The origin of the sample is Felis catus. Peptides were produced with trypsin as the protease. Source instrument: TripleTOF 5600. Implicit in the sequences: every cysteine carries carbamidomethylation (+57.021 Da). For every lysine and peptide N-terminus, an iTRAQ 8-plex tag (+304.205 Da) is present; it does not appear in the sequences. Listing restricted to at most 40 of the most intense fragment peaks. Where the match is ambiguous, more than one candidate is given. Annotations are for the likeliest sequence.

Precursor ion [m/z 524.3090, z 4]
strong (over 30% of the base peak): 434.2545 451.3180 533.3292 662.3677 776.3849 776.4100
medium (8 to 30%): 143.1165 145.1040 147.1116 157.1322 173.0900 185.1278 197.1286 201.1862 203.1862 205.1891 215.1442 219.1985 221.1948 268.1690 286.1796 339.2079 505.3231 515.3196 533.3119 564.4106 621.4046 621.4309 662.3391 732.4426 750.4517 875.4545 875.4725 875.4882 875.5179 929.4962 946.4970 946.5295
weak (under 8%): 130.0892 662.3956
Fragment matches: 451.3180: y1, 564.4106: y2, 621.4309: y3, 750.4517: y4, 434.2545: b1, 533.3292: b2, 662.3677: b3, 776.4100: b4, 875.4725: b5, 946.5295: b6, 732.4426: y4-H2O, 515.3196: b2-H2O, 929.4962: b6-NH3, 505.3231: a2, 157.1322: int. AI-CO, 185.1278: int. AI
Best match: EVENVAITALEGLK
ID confidence: high
Mass error: -5.9 ppm | Share of listed intensity explained: 55% | Cleavages seen: 10 of 13 | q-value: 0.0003 | Protein match: Creatine kinase S-type, mitochondrial (CKMT2, A0ABI7Z3B1) | Position in protein: 187-200 | Taxon: Felis catus | Precursor neutral mass: 2093.207 Da | Stretches of unproven order: I7-L10